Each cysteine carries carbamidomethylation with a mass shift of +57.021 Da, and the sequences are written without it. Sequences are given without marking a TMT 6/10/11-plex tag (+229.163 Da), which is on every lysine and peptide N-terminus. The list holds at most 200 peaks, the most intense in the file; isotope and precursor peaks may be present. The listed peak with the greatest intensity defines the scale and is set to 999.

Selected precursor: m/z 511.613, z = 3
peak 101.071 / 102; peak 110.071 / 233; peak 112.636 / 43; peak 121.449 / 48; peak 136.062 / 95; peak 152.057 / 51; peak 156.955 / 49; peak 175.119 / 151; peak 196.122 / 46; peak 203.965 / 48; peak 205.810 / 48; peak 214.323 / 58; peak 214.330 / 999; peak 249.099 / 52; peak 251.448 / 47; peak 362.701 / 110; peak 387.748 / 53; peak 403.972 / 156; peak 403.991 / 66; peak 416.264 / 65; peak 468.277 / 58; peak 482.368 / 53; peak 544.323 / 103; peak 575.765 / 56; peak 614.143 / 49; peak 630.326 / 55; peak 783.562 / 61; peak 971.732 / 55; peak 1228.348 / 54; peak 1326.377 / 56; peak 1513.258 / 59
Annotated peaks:
y1 +R 175.12
y4 +AAV 416.26
y5 +Q 544.32
b2 +TH 468.28
b4²⁺ +QQ 362.70
b9²⁺ 630.33
immonium Q 101.07
immonium H 110.07
Likeliest peptide: THQQQHQAAVR (99%)
Formula: C61[13C]4H106N23[15N]O19; Calculated mass: 1531.8171 Da; Share of listed intensity explained: 28%; Backbone bonds with an ion: 6 of 10; From protein: Zinc finger protein 574 (ZNF574, Q6ZN55); Protein positions: 843-853; Organism: Homo sapiens; Observed mass: 1531.817 Da; Order taken from the database: T1-H2, Q5-H6

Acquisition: The biological source of the sample is Homo sapiens. Sample details: material: esophageal biopsy; multiplexed: Barrett's esophagus, paired adjacent normal and non-Barrett's control biopsies. Protein cleavage by trypsin. Which instrument? Q Exactive HF-X. Multiply charged fragments may be listed at their singly charged m/z, since the data were charge-deconvoluted.